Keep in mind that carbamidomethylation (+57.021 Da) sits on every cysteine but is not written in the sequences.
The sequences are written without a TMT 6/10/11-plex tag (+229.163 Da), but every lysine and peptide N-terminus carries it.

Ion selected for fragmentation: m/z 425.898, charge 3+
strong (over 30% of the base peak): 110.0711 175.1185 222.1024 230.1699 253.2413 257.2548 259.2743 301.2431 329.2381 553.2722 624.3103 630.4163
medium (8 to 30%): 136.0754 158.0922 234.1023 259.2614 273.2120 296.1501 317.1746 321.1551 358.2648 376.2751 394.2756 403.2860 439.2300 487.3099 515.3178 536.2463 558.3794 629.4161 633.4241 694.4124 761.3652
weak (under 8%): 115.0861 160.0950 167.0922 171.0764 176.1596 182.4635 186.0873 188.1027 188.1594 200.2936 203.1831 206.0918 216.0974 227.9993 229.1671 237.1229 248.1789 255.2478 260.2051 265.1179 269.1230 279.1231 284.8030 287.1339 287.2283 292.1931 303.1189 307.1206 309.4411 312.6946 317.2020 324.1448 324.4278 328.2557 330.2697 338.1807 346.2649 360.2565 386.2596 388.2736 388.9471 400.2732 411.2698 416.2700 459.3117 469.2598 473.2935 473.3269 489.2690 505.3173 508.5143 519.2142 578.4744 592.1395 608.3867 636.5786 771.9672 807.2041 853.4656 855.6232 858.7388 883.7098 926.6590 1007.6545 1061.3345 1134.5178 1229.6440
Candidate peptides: {"VWHANTYR": "99%"}
PTMs: only the fixed ones
Formula: C56[13C]4H87N16[15N]O14
Intensity explained: 41%
Bonds covered: 7 of 7
Precursor neutral mass: 1274.672 Da
Residues whose order the peaks leave open: none
Peaks accounted for:
ion	m/z
y1	175.1185
y2	338.1807
y3	439.2300
y4	553.2722
y5	624.3103
y6	761.3652
b1	329.2381
b2	515.3178
y1-NH3	158.0922
y2-NH3	321.1551
y4-NH3	536.2463
a1	301.2431
int ANT-H2O	269.1230
int ANT	287.1339
H immonium	110.0711
Y immonium	136.0754
whole tag	230.1699

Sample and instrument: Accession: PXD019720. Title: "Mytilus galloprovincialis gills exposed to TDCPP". Species sampled: Mytilus galloprovincialis. Experimental condition: run type: fraction series; material: gills; mixed conditions: control, solvent control (acetone) and TDCPP 10 µg/L at 7 and 28 days; extract: high pH reversed-phase peptide fraction; fraction: fraction 7. Digest: trypsin. The data come from LTQ Orbitrap Elite.